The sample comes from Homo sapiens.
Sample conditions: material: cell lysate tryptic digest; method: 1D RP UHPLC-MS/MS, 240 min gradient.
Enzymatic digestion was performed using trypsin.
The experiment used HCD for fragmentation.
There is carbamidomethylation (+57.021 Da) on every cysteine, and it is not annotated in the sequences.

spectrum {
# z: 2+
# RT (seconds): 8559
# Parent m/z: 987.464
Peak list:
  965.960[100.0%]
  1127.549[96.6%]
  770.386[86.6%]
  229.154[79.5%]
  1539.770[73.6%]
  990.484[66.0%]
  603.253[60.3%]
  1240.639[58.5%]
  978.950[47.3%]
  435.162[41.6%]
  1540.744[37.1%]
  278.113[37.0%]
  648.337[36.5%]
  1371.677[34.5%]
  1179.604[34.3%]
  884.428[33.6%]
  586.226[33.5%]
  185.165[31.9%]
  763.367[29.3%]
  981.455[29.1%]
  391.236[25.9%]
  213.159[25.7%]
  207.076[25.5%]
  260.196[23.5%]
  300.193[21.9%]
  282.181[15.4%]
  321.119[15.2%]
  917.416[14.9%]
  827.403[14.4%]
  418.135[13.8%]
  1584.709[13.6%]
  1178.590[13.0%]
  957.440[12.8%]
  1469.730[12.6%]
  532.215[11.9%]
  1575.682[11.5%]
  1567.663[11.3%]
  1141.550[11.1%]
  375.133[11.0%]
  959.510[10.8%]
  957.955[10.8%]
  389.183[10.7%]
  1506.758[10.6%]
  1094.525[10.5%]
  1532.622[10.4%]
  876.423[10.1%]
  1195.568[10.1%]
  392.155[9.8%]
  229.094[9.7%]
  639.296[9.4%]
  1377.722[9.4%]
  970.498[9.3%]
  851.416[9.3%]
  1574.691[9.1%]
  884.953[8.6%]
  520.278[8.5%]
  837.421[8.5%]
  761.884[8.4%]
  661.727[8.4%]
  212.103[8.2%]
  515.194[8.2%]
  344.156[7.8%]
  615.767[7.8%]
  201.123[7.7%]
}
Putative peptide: [Carbamyl]-YNNPAMLHNIDQEMLK
Confidence in the match: near certain
PTMs: carbamylation on the N-terminus; Formula: C84H132N24O27S2; Backbone bonds with an ion: 13 of 15; Protein: COP9 signalosome complex subunit 3 (COPS3, Q9UNS2); Residues: 367-382; Organism: Homo sapiens; Precursor neutral mass: 1972.913 Da
Matched peaks:
207.076 → b1
212.103 → int NP
229.094 → int NN
260.196 → y2
321.119 → b2
391.236 → y3
418.135 → b3-NH3
435.162 → b3
515.194 → b4-NH3
520.278 → y4
532.215 → b4
586.226 → b5-NH3
603.253 → b5
648.337 → y5
763.367 → y6
770.386 → y13²⁺
827.403 → y14²⁺
884.428 → y15²⁺
978.950 → prec-NH3²⁺
990.484 → y8
1127.549 → y9
1240.639 → y10
1371.677 → y11
1539.770 → y13